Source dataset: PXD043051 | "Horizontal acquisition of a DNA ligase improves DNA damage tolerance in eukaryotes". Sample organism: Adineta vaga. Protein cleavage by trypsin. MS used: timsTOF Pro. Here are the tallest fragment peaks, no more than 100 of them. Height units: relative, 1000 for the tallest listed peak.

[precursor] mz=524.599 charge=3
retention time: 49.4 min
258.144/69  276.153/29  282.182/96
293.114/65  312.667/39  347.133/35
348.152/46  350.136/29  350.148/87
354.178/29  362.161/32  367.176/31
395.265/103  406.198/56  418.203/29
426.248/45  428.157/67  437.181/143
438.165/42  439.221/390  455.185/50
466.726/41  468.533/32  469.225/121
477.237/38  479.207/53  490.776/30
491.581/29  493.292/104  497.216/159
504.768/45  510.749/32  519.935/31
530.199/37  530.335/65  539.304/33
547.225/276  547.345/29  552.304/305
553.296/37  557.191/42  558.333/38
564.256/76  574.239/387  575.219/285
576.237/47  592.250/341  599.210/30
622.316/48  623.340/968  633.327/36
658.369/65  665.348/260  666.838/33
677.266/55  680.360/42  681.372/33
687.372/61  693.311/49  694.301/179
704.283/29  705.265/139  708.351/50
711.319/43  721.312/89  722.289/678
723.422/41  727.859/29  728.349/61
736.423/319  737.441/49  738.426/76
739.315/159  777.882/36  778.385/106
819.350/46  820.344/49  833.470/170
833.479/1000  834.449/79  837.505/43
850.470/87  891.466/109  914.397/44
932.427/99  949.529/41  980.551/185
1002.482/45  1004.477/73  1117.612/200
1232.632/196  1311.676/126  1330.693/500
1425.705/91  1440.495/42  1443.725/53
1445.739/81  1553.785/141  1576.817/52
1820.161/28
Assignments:
y2	276.15
y3	439.22
y4	552.30
y5	623.34
y6	736.42
y7	833.48
y8	980.55
y8(2+)	490.78
y9	1117.61
y10	1232.63
y11(2+)	665.35
y12	1443.73
b4	455.19
b5	592.25
b6	739.32
b9(2+)	510.75
y2-18	258.14
y11-18	1311.68
b4-18	437.18
b4-17	438.17
b5-18	574.24
b5-17	575.22
b6-18	721.31
b6-17	722.29
b7-17	819.35
b8-17	932.43
b9-18	1002.48
a5	564.26
a6	711.32
int PLA	282.18
int YE	293.11
int PDH	350.15
int PLAL	395.27
int LYE	406.20
int ALYE	477.24
int PDHF	497.22
int PLALY	558.33
int PLALYE	687.37
Possible identities:
1. QNPDHFPLALYEK (99%)
Formula: C73H106N18O21 | Monoisotopic mass: 1570.7780 Da | Share of listed intensity explained: 64% | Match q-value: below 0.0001 | Residues the ladder does not order: E12-K13